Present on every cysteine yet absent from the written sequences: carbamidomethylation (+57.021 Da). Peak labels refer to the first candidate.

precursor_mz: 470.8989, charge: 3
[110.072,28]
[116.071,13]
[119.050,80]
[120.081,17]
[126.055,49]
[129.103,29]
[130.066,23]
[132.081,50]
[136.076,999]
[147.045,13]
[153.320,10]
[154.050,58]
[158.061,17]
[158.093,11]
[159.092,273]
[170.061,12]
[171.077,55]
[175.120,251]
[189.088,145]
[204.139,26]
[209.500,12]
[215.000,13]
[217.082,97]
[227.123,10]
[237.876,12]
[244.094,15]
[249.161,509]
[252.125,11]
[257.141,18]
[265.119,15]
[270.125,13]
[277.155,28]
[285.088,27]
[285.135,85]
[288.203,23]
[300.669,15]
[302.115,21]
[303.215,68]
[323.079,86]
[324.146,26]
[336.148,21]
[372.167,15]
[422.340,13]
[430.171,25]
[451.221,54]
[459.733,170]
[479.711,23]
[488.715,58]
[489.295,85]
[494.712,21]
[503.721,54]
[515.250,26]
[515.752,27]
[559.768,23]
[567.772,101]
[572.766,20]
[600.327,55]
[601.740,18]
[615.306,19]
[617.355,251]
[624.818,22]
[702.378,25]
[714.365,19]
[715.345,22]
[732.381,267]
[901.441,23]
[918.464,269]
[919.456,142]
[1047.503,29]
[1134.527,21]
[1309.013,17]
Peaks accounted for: 175.120 [y1], 303.215 [y2], 489.295 [y3], 617.355 [y4], 732.381 [y5], 918.464 [y6], 459.733 [y6²⁺], 1047.503 [y7], 1134.527 [y8], 567.772 [y8²⁺], 277.155 [b2], 158.093 [y1-NH3], 600.327 [y4-NH3], 300.669 [y4-NH3²⁺], 714.365 [y5-H2O], 901.441 [y6-NH3], 451.221 [y6-NH3²⁺], 515.250 [y7-H2O²⁺], 615.306 [y9-H2O²⁺], 249.161 [a2], 189.088 [internal SE-CO], 217.082 [internal SE], 244.094 [internal DQ], 302.115 [internal WD], 430.171 [internal WDQ], 136.076 [imm(Y)], 159.092 [imm(W)], 515.752 [y7-H2O²⁺ M+1]
Interpretation: YLSEWDQWKR
ID confidence: 99%
Elemental formula: C66H91N17O18
Calculated monoisotopic mass: 1409.6728 Da
Error: +1.5 ppm
Intensity explained: 75%
Protein match: Transmembrane channel-like protein 7 (TMC7, Q7Z402)
Position in protein: 113-122
Protein's organism: Homo sapiens
Neutral mass: 1409.675 Da
Stretches of unproven order: Y1-L2

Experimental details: Taxon: Homo sapiens. Enzyme used for proteolysis: trypsin. Tandem mass spectra were obtained by HCD.